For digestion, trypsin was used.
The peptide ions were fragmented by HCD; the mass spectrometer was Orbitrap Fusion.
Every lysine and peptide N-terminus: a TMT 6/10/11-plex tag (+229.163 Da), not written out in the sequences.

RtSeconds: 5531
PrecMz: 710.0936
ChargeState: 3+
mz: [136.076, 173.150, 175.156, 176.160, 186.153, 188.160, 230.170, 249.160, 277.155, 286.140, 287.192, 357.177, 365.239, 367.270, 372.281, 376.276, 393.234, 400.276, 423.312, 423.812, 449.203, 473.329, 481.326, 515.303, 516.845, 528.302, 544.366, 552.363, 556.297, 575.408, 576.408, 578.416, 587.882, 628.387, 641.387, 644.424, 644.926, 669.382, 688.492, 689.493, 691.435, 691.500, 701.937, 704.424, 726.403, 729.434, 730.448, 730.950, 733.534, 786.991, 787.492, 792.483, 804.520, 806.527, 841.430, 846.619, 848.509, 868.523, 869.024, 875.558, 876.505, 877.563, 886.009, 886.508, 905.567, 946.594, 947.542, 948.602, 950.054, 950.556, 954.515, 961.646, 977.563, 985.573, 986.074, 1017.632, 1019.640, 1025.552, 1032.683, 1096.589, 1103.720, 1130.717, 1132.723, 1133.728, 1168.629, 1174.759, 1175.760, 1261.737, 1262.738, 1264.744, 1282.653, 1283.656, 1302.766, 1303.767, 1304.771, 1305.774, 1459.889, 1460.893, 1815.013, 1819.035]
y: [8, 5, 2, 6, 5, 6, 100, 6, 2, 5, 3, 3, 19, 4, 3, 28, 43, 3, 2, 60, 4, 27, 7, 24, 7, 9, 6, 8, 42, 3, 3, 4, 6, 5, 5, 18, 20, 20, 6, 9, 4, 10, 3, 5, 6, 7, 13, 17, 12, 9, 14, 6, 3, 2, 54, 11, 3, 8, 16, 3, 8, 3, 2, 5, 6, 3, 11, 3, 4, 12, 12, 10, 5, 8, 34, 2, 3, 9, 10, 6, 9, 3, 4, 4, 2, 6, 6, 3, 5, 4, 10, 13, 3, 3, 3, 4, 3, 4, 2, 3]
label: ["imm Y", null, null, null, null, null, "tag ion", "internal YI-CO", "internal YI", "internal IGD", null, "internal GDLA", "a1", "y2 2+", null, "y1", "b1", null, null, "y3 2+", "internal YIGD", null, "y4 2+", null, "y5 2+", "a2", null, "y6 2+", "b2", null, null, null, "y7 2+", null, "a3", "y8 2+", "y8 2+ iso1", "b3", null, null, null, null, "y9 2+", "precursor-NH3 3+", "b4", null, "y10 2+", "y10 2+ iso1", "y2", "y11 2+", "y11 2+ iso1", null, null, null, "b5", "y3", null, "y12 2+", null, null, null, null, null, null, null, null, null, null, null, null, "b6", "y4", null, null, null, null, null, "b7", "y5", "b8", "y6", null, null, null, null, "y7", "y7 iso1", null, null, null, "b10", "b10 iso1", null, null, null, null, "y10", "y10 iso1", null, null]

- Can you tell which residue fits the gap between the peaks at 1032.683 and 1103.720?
  Gap: 71.037 | Match: alanine (A) | Residue mass: 71.037

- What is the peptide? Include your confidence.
  YYIGDLAAADIKK (prob. 99%)
Probably co-isolated: GLDITFAPK/2 at m/z 710.43, with 400.28 b2, 473.33 y2, 515.30 b3, 544.37 y3, 628.39 b4, 691.44 y4, 729.43 b5, 792.48 y5, 876.51 b6, 905.57 y6, 947.54 b7